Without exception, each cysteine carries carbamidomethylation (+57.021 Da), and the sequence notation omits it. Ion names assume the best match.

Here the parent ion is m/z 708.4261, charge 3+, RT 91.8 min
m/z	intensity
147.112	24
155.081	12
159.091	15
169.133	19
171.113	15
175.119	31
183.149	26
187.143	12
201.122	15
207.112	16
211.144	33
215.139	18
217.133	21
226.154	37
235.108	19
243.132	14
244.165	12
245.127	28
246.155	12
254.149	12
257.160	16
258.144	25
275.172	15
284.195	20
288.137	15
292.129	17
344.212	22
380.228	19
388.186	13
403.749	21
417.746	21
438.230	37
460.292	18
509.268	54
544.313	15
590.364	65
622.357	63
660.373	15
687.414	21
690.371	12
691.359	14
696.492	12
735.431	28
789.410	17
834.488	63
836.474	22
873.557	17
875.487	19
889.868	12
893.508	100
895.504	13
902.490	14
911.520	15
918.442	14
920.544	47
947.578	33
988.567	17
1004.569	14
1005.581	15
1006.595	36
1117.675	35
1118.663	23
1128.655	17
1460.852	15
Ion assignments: 147.11 y1 +K, 275.17 y2 +Q, 438.23 y3 +Y, 509.27 y4 +A, 622.36 y5 +L, 735.43 y6 +I, 836.47 y7 +T, 893.51 y8 +G, 1006.60 y9 +L, 1460.85 y13, 920.54 y17 2+, 1005.58 y19 2+ +GI, 171.11 b2 +LG, 284.20 b3 +I, 873.56 b9, 1117.68 b11 +PF, 257.16 y2-H2O, 258.14 y2-NH3, 875.49 y8-H2O, 988.57 y9-H2O, 834.49 y15-H2O 2+, 911.52 y17-H2O 2+, 155.08 int PG, 183.15 int IP-CO, 187.14 int TI-CO, 207.11 int AY-CO, 211.14 int IP, 215.14 int TI, 217.13 int PF-CO, 226.15 int PK, 235.11 int AY, 245.13 int PF, 292.13 int YQ, 380.23 int PGPK, 590.36 int PGPKPL
Sequences that fit:
1. LGIPGPKPLPFLGTILAYQK (firm, 99%)
PTMs: none
Elemental formula: C104H167N23O24
Calculated monoisotopic mass: 2122.2554 Da
Share of listed intensity explained: 68%
Cleavages seen: 14 of 19
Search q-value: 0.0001
Residues whose order the peaks leave open: P4-K7, P8-L9, P10-F11

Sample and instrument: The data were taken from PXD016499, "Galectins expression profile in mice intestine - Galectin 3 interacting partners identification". The analysed material came from Mus musculus. Sample details: strain: C57BL/6; material: jejunum enterocytes. Enzyme: trypsin. These are HCD spectra.